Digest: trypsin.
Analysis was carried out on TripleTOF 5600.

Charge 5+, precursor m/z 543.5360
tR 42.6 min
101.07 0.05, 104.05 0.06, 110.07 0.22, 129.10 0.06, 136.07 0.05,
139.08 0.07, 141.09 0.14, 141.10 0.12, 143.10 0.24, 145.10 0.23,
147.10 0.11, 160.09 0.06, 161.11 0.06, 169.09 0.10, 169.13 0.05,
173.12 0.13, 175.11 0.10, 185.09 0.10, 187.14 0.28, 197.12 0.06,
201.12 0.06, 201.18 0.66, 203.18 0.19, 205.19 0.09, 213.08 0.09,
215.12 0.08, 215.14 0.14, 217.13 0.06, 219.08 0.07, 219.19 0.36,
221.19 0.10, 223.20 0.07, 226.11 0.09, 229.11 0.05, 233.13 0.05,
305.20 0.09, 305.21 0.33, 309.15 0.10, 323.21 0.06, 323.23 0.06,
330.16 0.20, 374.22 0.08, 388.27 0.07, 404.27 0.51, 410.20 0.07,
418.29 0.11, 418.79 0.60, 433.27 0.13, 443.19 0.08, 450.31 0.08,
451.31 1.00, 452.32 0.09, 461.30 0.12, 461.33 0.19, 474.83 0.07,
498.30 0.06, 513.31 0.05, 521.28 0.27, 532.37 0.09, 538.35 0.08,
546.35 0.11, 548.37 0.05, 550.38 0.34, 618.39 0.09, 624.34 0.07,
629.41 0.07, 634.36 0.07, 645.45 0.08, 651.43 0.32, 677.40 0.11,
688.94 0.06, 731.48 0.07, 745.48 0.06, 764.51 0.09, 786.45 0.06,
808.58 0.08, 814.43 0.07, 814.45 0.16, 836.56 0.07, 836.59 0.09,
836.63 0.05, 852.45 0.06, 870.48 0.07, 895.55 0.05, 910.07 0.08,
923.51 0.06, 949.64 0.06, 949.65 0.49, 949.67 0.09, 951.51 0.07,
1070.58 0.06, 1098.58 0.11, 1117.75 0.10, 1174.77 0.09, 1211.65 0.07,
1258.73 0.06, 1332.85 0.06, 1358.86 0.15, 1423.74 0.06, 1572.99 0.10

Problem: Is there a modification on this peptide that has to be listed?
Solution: Yes, it carries an iTRAQ 8-plex tag on the N-terminus, an iTRAQ 8-plex tag on K2 and an iTRAQ 8-plex tag on K17.

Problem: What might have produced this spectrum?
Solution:
- [+304.2054]-VK[+304.2054]IPAGTTLTLDMLTVK[+304.2054] [99%]

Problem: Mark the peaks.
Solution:
mz,ion
451.31,y1
418.79,b2 2+
404.27,b1
550.38,y2
651.43,y3
330.16,internal-TLD
1358.86,b8-H2O
1117.75,b5
1572.99,b10-H2O
836.59,b2
764.51,y4
949.67,b3
532.37,y2-H2O
1174.77,b6
808.58,a2
910.07,b12 2+
629.41,b7-H2O 2+
104.05,imm. M
745.48,b9 2+
688.94,b8 2+
895.55,y5

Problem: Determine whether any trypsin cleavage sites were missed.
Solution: The chain stayed uncut after K2, which makes 1.